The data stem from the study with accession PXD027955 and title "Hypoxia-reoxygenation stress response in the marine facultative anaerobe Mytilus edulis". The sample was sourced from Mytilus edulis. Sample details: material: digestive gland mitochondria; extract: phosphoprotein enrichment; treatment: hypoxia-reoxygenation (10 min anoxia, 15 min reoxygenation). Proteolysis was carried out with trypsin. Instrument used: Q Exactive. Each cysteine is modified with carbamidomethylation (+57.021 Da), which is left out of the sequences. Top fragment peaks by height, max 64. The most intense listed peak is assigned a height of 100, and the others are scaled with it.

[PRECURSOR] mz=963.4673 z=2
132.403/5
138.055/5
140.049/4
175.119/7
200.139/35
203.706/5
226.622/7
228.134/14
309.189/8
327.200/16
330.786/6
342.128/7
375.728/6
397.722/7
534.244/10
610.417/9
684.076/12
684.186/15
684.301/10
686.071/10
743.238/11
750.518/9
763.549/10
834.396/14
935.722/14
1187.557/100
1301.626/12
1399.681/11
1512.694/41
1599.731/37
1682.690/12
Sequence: NLVSPNNPQQQTAACQR [secure]
Mods: only the fixed ones | Elemental formula: C77H128N28O28S | Monoisotopic mass: 1924.9174 Da | Backbone bonds with an ion: 7 of 16 | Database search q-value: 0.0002 | Protein match: General vesicular transport factor p115 (MEDL_51634, A0A8S3U061) | Residues: 255-271 | Protein's organism: Mytilus edulis | Measured neutral mass: 1924.920 Da | Residues the ladder does not order: N1-L2, P5-N7, P8-Q10, Q11-A13, A14-Q16
Peak labels:
175.119  y1
200.139  a2
228.134  b2
309.189  b3-H2O
327.200  b3
534.244  y4
834.396  y7
1187.557  y10
1512.694  y13
1599.731  y14